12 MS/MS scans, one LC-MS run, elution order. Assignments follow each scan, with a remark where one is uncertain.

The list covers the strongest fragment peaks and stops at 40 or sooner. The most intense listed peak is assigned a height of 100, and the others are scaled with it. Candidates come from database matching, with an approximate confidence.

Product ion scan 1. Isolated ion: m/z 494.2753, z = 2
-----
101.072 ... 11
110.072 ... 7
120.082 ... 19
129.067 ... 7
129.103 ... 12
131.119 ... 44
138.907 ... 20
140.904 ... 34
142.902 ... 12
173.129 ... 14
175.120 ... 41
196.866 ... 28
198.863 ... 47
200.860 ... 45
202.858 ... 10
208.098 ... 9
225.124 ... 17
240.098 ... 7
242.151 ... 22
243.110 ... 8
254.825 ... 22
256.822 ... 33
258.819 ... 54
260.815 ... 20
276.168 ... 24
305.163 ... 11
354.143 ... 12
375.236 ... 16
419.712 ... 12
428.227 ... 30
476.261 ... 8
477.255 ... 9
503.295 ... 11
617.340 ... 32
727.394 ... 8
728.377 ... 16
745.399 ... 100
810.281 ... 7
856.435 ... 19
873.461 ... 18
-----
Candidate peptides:
#1 IQQNQVTR via the M+1 peak (confidence 0.99)
Calculated monoisotopic mass: 985.5305 Da; Matched intensity: 43%; Protein's organism: Candida albicans
Ion assignments: 175.120 [y(1)], 276.168 [y(2)], 375.236 [y(3)], 503.295 [y(4)], 617.340 [y(5)], 745.399 [y(6)], 873.461 [y(7)], 242.151 [b(2)], 727.394 [y(6)-H2O], 728.377 [y(6)-NH3], 856.435 [y(7)-NH3], 428.227 [y(7)-H2O²⁺], 225.124 [b(2)-NH3], 243.110 [QN internal], 101.072 [imm. Q]

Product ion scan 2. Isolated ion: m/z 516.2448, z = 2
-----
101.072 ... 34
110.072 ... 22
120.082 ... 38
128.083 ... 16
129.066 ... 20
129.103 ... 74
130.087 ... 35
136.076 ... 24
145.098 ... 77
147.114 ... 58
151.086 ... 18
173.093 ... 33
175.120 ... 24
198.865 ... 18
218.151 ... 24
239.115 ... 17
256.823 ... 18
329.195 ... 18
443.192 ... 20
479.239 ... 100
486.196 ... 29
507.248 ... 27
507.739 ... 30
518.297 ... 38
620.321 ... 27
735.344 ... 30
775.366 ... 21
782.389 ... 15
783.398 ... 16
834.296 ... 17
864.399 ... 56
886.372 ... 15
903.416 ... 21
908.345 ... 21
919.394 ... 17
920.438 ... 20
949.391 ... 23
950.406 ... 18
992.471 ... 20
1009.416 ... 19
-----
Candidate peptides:
#1 QQLDTYNK and a sodium ion in place of a proton (+21.982 Da), position not fixed by the fragments (confidence 0.40)
Ion assignments: 147.114 [y(1)], 775.366 [y(6)], 903.416 [y(7)], 129.103 [y(1)-H2O], 130.087 [y(1)-NH3], 507.248 [y(4)-H2O], 239.115 [b(2)-H2O], 101.072 [a(1)], 507.739 [p-NH3²⁺], 136.076 [imm. Y]

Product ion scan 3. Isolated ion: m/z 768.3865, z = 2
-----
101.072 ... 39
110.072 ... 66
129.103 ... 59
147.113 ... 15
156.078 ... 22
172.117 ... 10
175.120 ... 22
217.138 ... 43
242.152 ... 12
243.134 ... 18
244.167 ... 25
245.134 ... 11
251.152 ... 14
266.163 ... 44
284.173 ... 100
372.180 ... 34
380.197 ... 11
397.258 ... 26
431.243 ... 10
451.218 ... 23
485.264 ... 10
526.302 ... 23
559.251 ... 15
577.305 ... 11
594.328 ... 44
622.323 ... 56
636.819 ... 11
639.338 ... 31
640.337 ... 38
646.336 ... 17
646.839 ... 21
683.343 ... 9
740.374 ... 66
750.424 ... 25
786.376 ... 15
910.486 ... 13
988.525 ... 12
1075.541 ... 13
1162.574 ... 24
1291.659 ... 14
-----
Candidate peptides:
#1 MLQSSSSNTLNQPK via the M+1 peak (confidence 0.90)
Calculated monoisotopic mass: 1533.7457 Da; Matched intensity: 23%; Protein's organism: Candida albicans
Ion assignments: 147.113 [y(1)], 244.167 [y(2)], 1075.541 [y(10)], 1162.574 [y(11)], 245.134 [b(2)], 129.103 [y(1)-H2O], 636.819 [y(12)-H2O²⁺], 217.138 [a(2)], 101.072 [imm. Q]

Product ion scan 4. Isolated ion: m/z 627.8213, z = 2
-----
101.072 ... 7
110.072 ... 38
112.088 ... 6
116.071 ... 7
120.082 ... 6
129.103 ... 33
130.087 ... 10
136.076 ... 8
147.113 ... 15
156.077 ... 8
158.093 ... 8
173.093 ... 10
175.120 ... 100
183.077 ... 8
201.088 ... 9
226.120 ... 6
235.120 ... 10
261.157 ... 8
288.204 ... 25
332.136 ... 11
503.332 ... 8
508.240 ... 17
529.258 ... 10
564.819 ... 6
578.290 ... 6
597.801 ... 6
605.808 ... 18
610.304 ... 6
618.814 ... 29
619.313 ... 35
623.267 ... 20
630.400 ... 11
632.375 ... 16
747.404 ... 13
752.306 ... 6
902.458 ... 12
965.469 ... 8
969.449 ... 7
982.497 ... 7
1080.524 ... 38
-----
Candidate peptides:
#1 VGLTDDEVTKR with a sodium ion in place of a proton (+21.982 Da); the site is not settled (confidence 0.90)
Ion assignments: 175.120 [y(1)], 503.332 [y(4)], 632.375 [y(5)], 747.404 [y(6)], 578.290 [y(10)²⁺], 508.240 [b(5)], 623.267 [b(6)], 752.306 [b(7)], 1080.524 [b(10)], 158.093 [y(1)-NH3], 129.103 [a(2)], 618.814 [p-H2O²⁺], 619.313 [p-NH3²⁺], 112.088 [imm. R-NH3]

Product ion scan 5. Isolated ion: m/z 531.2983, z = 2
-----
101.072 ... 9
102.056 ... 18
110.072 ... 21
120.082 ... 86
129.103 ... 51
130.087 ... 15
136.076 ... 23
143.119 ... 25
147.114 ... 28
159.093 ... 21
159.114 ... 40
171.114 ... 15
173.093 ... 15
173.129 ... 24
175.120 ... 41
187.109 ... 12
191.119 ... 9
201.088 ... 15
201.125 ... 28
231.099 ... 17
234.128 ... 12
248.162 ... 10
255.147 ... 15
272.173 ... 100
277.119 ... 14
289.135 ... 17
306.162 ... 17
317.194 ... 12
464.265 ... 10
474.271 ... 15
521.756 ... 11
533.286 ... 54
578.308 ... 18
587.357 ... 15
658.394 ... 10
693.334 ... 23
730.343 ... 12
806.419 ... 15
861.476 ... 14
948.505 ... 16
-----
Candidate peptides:
#1 LSDSANLLTK (confidence 0.80)
Ion assignments: 147.114 [y(1)], 248.162 [y(2)], 861.476 [y(8)], 948.505 [y(9)], 201.125 [b(2)], 129.103 [y(1)-H2O], 130.087 [y(1)-NH3], 173.129 [a(2)]

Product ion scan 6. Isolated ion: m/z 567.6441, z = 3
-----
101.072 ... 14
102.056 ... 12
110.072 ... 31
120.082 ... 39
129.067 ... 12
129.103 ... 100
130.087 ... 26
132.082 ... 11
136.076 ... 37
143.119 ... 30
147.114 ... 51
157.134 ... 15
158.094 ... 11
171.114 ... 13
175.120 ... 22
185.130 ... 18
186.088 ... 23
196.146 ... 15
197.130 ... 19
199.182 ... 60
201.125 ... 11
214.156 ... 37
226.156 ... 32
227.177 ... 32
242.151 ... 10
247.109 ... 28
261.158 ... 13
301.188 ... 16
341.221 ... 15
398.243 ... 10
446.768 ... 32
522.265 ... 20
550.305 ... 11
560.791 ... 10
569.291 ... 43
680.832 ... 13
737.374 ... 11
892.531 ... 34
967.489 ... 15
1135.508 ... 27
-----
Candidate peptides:
#1 IIIPKPNNDQYAADK via the M+1 peak (confidence 0.85)
Calculated monoisotopic mass: 1698.8941 Da; Matched intensity: 38%; Protein's organism: Candida albicans
Ion assignments: 147.114 [y(1)], 1135.508 [y(10)], 680.832 [y(12)²⁺], 737.374 [y(13)²⁺], 227.177 [b(2)], 129.103 [y(1)-H2O], 130.087 [y(1)-NH3], 199.182 [a(2)], 101.072 [imm. Q], 136.076 [imm. Y]

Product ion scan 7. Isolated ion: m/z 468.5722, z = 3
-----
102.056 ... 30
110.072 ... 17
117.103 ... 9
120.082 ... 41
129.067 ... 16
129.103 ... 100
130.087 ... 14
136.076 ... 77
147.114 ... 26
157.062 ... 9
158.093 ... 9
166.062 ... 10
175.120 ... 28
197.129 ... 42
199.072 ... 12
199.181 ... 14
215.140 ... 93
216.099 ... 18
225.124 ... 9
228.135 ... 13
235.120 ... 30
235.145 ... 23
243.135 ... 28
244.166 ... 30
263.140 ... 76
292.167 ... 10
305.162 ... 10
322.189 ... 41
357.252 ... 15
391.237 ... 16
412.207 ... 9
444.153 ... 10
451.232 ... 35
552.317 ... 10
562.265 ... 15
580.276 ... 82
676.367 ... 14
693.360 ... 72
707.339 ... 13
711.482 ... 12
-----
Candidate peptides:
#1 NEPHLATSYKPF (confidence 0.30)
Ion assignments: 263.140 [y(2)], 391.237 [y(3)], 216.099 [a(2)], 322.189 [HLA internal], 102.056 [imm. E], 110.072 [imm. H], 120.082 [imm. F], 136.076 [imm. Y]

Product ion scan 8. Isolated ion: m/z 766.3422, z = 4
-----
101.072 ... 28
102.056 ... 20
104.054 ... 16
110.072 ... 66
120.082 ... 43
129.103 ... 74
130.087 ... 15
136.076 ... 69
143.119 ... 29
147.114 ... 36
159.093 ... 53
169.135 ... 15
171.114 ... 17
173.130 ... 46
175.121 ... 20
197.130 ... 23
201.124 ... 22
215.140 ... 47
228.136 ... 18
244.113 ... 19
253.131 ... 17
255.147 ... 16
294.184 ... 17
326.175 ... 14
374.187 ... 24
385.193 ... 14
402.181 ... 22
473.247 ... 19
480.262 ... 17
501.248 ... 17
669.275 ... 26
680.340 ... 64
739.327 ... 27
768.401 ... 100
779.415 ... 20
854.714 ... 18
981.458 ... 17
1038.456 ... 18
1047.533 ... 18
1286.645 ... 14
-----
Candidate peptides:
#1 SAGWVPPSEEEMATSTGYAGDAKPEEEHV via the M+1 peak (confidence 0.60)
Ion assignments: 255.147 [y(2)], 739.327 [y(6)], 402.181 [b(4)], 501.248 [b(5)], 473.247 [a(5)], 294.184 [VPP internal], 480.262 [WVPP internal], 669.275 [PPSEEE internal], 102.056 [imm. E], 104.054 [imm. M], 110.072 [imm. H], 136.076 [imm. Y], 159.093 [imm. W]

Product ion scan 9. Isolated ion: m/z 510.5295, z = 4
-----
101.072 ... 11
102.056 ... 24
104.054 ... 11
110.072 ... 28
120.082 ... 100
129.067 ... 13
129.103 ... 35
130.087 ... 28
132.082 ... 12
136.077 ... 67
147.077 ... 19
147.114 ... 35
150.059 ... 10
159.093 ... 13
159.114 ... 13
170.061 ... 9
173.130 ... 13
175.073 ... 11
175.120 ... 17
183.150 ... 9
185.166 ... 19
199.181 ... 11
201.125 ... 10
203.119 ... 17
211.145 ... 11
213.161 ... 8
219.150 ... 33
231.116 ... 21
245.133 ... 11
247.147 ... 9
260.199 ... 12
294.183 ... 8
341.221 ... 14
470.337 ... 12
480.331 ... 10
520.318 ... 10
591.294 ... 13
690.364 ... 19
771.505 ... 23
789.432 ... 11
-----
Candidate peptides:
#1 SSVINHELIEEERELLK via the M+1 peak (confidence 0.60)
Ion assignments: 147.114 [y(1)], 260.199 [y(2)], 175.073 [b(2)], 129.103 [y(1)-H2O], 130.087 [y(1)-NH3], 147.077 [a(2)], 102.056 [imm. E], 110.072 [imm. H]

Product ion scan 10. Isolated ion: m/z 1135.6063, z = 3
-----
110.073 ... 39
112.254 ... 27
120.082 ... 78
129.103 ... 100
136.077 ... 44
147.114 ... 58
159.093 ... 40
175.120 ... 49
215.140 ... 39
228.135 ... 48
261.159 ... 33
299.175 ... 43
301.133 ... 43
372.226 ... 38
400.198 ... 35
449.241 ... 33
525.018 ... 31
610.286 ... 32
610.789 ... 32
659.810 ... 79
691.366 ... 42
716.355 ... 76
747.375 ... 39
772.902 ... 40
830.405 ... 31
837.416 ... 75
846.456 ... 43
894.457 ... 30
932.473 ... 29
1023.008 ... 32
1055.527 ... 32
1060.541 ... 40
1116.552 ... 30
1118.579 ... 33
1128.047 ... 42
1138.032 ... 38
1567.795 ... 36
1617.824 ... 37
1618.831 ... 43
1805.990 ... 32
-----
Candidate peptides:
#1 VQAHGDRENPDVLIEISEIKDQLLLEQSSK via the M+1 peak (confidence 0.90)
Calculated monoisotopic mass: 3402.7631 Da; Matched intensity: 42%; Protein's organism: Candida albicans
Ion assignments: 147.114 [y(1)], 449.241 [y(4)], 691.366 [y(6)], 228.135 [b(2)], 299.175 [b(3)], 610.286 [b(11)²⁺], 659.810 [b(12)²⁺], 716.355 [b(13)²⁺], 772.902 [b(14)²⁺], 837.416 [b(15)²⁺], 129.103 [y(1)-H2O], 400.198 [REN internal], 110.073 [imm. H], 610.789 [b(11)²⁺ isotope]

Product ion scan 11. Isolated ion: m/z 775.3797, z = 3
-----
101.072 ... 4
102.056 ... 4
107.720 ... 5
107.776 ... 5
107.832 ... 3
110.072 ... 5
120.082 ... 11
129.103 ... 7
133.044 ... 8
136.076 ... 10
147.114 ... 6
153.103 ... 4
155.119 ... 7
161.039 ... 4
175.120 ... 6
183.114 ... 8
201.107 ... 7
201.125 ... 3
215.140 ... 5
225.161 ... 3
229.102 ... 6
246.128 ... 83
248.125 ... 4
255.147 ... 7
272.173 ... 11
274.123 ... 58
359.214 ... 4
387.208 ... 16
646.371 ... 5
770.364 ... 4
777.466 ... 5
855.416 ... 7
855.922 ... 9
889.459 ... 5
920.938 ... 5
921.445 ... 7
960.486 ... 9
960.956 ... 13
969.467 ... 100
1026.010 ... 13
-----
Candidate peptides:
#1 C(+57.02)LIPMGITNENVANEFNIPR with a sodium ion in place of a proton (+21.982 Da); the site is not settled (confidence 0.90)
Protein's organism: Candida albicans
Ion assignments: 175.120 [y(1)], 272.173 [y(2)], 646.371 [y(5)], 889.459 [y(7)], 770.364 [y(13)²⁺], 855.416 [y(15)²⁺], 920.938 [y(16)²⁺], 969.467 [y(17)²⁺], 1026.010 [y(18)²⁺], 274.123 [b(2)], 387.208 [b(3)], 255.147 [y(2)-NH3], 960.956 [y(17)-NH3²⁺], 133.044 [a(1)], 246.128 [a(2)], 359.214 [a(3)], 201.107 [PM-CO internal], 215.140 [IT internal], 229.102 [PM internal], 102.056 [imm. E], 120.082 [imm. F], 855.922 [y(15)²⁺ isotope], 921.445 [y(16)²⁺ isotope]

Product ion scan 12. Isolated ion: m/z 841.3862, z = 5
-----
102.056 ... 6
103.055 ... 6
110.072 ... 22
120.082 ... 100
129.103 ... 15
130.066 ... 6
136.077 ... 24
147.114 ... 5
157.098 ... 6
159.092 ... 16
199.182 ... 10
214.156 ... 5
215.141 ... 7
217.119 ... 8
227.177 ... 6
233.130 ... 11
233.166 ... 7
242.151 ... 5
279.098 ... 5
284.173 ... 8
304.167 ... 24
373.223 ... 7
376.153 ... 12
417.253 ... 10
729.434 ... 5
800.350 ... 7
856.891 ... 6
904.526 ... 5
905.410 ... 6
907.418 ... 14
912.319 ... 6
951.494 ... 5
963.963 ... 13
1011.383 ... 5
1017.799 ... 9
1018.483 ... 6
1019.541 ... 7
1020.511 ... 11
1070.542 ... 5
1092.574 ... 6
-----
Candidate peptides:
#1 GVFIIEDDDFPYDYDEEVILTLGEHYHDFSDDLHK via the M+2 peak (confidence 0.90)
Calculated monoisotopic mass: 4199.8800 Da; Matched intensity: 70%; Protein's organism: Candida albicans
Ion assignments: 147.114 [y(1)], 284.173 [y(2)], 800.350 [y(13)²⁺], 856.891 [y(14)²⁺], 907.418 [y(15)²⁺], 963.963 [y(16)²⁺], 1020.511 [y(17)²⁺], 157.098 [b(2)], 304.167 [b(3)], 417.253 [b(4)], 129.103 [a(2)], 199.182 [II-CO internal], 215.141 [LT internal], 227.177 [II internal], 279.098 [YD internal], 376.153 [PYD internal], 102.056 [imm. E], 110.072 [imm. H], 120.082 [imm. F], 136.077 [imm. Y]

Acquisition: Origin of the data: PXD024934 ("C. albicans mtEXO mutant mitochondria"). The analysed material came from Candida albicans. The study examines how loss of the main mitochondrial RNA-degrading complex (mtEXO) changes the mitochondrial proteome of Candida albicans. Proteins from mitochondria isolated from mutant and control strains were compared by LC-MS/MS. Conditions of this sample: material: isolated mitochondria; extract: FASP trypsin digest. The protease here was trypsin. Fragment spectra were generated by HCD and measured on LTQ Orbitrap Elite.